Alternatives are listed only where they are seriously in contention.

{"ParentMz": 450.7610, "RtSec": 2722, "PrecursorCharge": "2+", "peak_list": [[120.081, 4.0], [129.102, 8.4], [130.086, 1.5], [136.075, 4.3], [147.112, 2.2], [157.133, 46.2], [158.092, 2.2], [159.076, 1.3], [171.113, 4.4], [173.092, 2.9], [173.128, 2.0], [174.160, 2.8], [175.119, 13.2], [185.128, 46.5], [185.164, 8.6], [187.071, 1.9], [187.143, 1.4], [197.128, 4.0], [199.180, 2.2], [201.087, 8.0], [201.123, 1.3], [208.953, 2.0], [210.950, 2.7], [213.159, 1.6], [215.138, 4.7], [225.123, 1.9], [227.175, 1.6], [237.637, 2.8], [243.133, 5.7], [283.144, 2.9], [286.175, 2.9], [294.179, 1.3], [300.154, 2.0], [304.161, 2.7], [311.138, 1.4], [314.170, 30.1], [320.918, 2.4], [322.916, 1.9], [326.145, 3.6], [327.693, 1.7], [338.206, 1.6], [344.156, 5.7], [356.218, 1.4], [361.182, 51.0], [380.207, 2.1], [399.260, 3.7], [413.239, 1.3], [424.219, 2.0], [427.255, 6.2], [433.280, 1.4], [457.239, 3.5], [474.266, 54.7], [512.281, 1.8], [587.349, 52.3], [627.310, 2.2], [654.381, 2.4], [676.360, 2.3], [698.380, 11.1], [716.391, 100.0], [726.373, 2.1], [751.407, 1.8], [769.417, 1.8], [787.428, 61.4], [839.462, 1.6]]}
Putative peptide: LAELIGER
Assignment confidence: 0.99
Modified residues: none
Chemical formula: C39H69N11O13
Calculated mass: 899.5076 Da
Explained intensity: 87%
Backbone bonds with an ion: 7 of 7
Protein match: Hexokinase-2 (HXK2, P83776)
Species: Candida albicans
Neutral mass: 899.507 Da
Termini: one end was not made by the enzyme
Order taken from the database: none
Peak annotations: [(716.391, "y6"), (787.428, "y7"), (474.266, "y4"), (587.349, "y5"), (361.182, "y3"), (185.128, "b2"), (157.133, "a2"), (314.170, "b3"), (175.119, "y1"), (698.380, "y6-H2O"), (201.087, "int(AE)"), (427.255, "b4"), (344.156, "y3-NH3"), (243.133, "int(EL)"), (215.138, "int(EL-CO)"), (171.113, "int(IG)"), (399.260, "a4"), (457.239, "y4-NH3"), (173.092, "int(AE-CO)"), (286.175, "a3"), (237.637, "y4 2+"), (304.161, "y2"), (158.092, "y1-NH3"), (199.180, "int(LI-CO)"), (300.154, "int(IGE)"), (225.123, "int(EL-H2O)"), (187.071, "int(GE)"), (769.417, "y7-H2O"), (338.206, "int(ELI-H2O)"), (227.175, "int(LI)"), (356.218, "int(ELI)"), (159.076, "int(GE-CO)"), (294.179, "y5 2+"), (413.239, "int(ELIG)")]

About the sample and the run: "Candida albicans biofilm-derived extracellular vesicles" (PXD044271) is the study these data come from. The sample derives from Candida albicans. The sample: strain: SC5314; material: biofilm-derived extracellular vesicles; medium: RPMI 1640 with HEPES; time: 48 h biofilm growth. Enzyme: trypsin. Analysis was carried out on Q Exactive HF.